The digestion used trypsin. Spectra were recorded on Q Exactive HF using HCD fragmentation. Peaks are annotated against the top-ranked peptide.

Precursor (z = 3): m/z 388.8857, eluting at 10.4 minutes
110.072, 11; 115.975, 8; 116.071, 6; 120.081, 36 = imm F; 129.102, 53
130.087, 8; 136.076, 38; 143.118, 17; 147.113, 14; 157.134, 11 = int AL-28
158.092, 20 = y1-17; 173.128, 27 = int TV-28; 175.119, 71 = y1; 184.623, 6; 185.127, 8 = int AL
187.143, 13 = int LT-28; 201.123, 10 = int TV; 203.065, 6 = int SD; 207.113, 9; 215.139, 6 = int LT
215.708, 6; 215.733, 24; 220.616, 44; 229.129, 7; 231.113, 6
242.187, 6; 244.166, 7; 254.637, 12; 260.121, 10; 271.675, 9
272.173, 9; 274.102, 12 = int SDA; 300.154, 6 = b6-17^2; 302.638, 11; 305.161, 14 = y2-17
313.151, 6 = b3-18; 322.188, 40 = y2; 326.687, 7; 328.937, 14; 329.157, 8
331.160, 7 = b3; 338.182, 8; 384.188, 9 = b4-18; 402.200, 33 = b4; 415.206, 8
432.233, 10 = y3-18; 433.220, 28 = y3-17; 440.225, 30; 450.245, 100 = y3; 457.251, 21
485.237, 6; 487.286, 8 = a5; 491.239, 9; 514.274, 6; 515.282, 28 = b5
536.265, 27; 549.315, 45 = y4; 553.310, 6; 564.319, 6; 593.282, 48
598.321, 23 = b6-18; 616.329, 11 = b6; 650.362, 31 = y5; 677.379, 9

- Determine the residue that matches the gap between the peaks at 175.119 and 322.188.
  A gap of 147.069 fits phenylalanine (F), residue mass 147.068.

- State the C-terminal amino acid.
  The residue is arginine (R).

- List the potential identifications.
  KSDALTVQFR
P(correct): 99%